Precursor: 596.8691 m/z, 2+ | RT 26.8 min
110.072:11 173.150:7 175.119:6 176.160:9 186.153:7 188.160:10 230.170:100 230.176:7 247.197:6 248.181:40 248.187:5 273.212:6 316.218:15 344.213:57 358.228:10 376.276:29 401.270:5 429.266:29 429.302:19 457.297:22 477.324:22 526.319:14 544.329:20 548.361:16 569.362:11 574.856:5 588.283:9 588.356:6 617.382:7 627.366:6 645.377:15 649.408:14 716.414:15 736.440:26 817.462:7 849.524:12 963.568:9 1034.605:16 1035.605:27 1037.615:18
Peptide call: [TMT6plex]-NLSTATK[TMT6plex]
How sure: 99%
Theoretical neutral mass: 1191.7229 Da
Bond coverage: 6 of 6
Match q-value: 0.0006
Protein match: Prefoldin subunit 3 (VBP1, P61758)
Residues: 147-153
Organism: Homo sapiens
Measured neutral mass: 1191.724 Da
Fragment assignments:
110.072 11 ?
173.150 7 ?
175.119 6 ?
176.160 9 ?
186.153 7 ?
188.160 10 ?
230.170 100 whole tag
230.176 7 ?
247.197 6 ?
248.181 40 ?
248.187 5 ?
273.212 6 ?
316.218 15 a1
344.213 57 b1
358.228 10 ?
376.276 29 y1
401.270 5 ?
429.266 29 ?
429.302 19 a2
457.297 22 b2
477.324 22 y2
526.319 14 b3-H2O
544.329 20 b3
548.361 16 y3
569.362 11 ?
574.856 5 ?
588.283 9 ?
588.356 6 parent-NH3++
617.382 7 a4
627.366 6 b4-H2O
645.377 15 b4
649.408 14 y4
716.414 15 b5
736.440 26 y5
817.462 7 b6
849.524 12 y6
963.568 9 ?
1034.605 16 ?
1035.605 27 ?
1037.615 18 ?

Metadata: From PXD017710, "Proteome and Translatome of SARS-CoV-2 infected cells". Species of origin: Homo sapiens. Sample details: run type: fraction series; material: cells; fraction: 5. Proteins were cut into peptides with trypsin. The measurements used Q Exactive HF as the mass spectrometer and HCD for fragmentation.